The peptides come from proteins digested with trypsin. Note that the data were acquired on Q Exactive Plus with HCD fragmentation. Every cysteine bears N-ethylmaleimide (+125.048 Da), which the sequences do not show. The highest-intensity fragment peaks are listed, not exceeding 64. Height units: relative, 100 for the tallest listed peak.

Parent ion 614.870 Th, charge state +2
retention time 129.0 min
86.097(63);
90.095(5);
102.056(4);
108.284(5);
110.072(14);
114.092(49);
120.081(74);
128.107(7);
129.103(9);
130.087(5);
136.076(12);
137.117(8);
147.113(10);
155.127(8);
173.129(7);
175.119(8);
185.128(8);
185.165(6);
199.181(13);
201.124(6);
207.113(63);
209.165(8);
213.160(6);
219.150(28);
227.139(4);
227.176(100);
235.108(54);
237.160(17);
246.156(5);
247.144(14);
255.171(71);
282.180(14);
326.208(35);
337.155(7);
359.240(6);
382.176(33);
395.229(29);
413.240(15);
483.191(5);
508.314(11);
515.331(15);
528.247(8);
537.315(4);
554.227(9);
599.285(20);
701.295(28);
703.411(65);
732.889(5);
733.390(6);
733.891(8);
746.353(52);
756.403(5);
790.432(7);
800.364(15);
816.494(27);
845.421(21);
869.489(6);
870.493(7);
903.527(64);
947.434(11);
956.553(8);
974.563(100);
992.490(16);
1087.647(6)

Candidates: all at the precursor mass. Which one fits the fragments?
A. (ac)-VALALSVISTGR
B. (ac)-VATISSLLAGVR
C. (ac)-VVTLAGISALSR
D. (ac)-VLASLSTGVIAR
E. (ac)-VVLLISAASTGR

Candidate D.

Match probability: 0.99
Ions assigned:
175.119 → y1
246.156 → y2
359.240 → y3
515.331 → y5
703.411 → y7
816.494 → y8
903.527 → y9
974.563 → y10
1087.647 → y11
255.171 → b2
326.208 → b3
413.240 → b4
870.493 → b9
956.553 → y10-18
237.160 → b2-18
395.229 → b4-18
508.314 → b5-18
114.092 → a1
227.176 → a2
173.129 → internal SL-28
185.128 → internal LA
185.165 → internal VI-28
201.124 → internal SL
213.160 → internal VI
86.097 → L/I immonium